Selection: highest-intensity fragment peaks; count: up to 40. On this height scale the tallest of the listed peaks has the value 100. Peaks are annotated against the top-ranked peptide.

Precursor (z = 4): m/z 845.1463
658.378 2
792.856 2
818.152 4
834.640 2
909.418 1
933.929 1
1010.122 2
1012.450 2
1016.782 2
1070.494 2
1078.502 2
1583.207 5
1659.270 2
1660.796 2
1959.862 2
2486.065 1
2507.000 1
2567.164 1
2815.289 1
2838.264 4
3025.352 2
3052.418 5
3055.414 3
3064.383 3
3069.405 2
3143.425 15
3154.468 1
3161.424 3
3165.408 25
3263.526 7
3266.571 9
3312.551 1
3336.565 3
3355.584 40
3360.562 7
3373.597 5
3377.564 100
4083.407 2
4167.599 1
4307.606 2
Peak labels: -
Ranked matches: no reliable match
Precursor neutral mass: 3376.556 Da

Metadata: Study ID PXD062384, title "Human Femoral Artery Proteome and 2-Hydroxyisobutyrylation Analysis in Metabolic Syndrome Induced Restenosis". The sample was prepared from Homo sapiens. Protease for the digest: trypsin. The peptides were measured on timsTOF Pro. These are deconvoluted peaks, so an ion of higher charge, the precursor included, can appear at its 1+ m/z.